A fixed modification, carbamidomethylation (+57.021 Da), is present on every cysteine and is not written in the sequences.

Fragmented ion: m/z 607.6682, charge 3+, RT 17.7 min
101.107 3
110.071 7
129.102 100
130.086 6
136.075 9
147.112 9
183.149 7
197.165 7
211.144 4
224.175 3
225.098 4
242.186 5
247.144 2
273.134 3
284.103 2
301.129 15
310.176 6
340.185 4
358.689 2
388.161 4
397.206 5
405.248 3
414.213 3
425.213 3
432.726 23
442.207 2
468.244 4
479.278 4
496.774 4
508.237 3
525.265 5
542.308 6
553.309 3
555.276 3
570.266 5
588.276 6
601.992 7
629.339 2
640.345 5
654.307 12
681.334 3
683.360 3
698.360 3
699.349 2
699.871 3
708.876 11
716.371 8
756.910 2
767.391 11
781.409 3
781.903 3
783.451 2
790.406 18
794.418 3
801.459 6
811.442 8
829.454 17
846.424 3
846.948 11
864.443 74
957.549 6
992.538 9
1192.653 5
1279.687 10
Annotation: [(101.107, "a1"), (110.071, "H immonium"), (129.102, "y1-H2O"), (130.086, "y1-NH3"), (136.075, "Y immonium"), (147.112, "y1"), (183.149, "int. PL-CO"), (211.144, "int. PL"), (224.175, "b2-H2O"), (225.098, "int. HS"), (242.186, "b2"), (273.134, "int. YH-CO"), (301.129, "int. YH"), (310.176, "y2"), (340.185, "int. PLE"), (358.689, "b6(2+)"), (388.161, "int. YHS"), (397.206, "y3"), (405.248, "b3"), (414.213, "int. IYH"), (425.213, "int. HSSI"), (432.726, "y7(2+)"), (468.244, "int. PLEQ"), (479.278, "b8(2+)"), (496.774, "y8(2+)"), (508.237, "y4-NH3"), (525.265, "y4"), (542.308, "b4"), (553.309, "y9(2+)"), (555.276, "int. PLEQS"), (601.992, "precursor-NH3(3+)"), (629.339, "b5"), (640.345, "y11(2+)"), (654.307, "y5"), (698.360, "b6-H2O"), (699.349, "b6-NH3"), (699.871, "y12-H2O(2+)"), (708.876, "y12(2+)"), (716.371, "b6"), (767.391, "y6"), (781.409, "y13-H2O(2+)"), (781.903, "y13-H2O(2+) M+1"), (790.406, "y13(2+)"), (801.459, "a7"), (811.442, "b7-H2O"), (829.454, "b7"), (846.948, "y14(2+)"), (864.443, "y7"), (957.549, "b8"), (992.538, "y8"), (1192.653, "y10"), (1279.687, "y11")]
Peptide call: KIYHSSIKPLEQSYK
Match probability: 99%
Mods: none | Formula: C84H133N21O24 | Calculated monoisotopic mass: 1819.9832 Da | Explained intensity: 92% | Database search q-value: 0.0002 | Source protein: Sarcalumenin (SRL, Q86TD4) | Protein positions: 62-76 | Precursor neutral mass: 1819.983 Da

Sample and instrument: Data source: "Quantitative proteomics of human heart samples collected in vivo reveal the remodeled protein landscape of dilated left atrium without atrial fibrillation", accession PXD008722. Sample source (organism): Homo sapiens. Conditions of this sample: material: right atrium biopsy; clinical group: mitral valve regurgitation; fraction: 11. The digest was prepared with trypsin. Spectra were acquired by HCD fragmentation; the instrument was Q Exactive.